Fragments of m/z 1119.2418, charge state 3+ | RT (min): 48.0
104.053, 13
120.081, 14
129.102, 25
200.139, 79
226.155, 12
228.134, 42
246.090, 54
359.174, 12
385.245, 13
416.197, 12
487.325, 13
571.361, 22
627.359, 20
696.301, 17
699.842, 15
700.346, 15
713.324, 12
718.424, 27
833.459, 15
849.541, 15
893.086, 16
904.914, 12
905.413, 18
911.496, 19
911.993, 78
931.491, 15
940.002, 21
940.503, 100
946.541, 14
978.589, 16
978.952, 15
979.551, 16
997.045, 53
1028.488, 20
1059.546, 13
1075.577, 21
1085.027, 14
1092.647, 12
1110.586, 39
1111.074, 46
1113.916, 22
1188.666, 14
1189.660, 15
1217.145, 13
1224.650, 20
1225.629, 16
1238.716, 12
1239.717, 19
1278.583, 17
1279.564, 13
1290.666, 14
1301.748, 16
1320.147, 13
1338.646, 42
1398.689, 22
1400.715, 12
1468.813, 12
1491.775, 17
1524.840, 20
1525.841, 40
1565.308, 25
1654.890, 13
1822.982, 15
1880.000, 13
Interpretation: NIFDTDAFAKYAADHQFVLLELDFPKAAGK
Est. probability: 90%
Chemical formula: C157H231N37O45
Precursor mass error: +3.3 ppm
Matched intensity: 23%
Cleavages seen: 9 of 29
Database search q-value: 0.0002
Source protein: Thioredoxin domain (Amuc_1841, B2UN47)
Residues: 63-92
Taxon: Akkermansia muciniphila
Observed mass: 3354.704 Da
Residues the ladder does not order: N1-I2, F3-Q16, F17-V18, P25-K30
Fragment annotation:
200.139  a2
228.134  b2
718.424  y7
129.102  y1-H2O
571.361  y6
1075.577  y10
905.413  b16²⁺+i
1301.748  y12
833.459  y8
1189.660  y11+i
1188.666  y11
946.541  y9
120.081  F immonium
904.914  b16²⁺
Probable co-eluting peptide: MNIGPAEGTQFIESFKNLIK [z=2] - b2 246.090, b3 359.174, b4 416.197, y4 487.325, y10 1238.716, y13 1524.840

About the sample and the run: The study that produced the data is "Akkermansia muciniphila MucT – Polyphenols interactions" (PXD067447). Sample: Akkermansia muciniphila ATCC BAA-835. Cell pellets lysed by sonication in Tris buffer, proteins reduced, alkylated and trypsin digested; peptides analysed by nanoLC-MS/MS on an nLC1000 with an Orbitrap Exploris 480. Sample details: strain: MucT (ATCC BAA-835); material: cells; medium: basal medium; treatment: vehicle control; time: 21 h. Digestion protease: trypsin. Mass spectrometer: Orbitrap Exploris 480. Fragmentation method: HCD.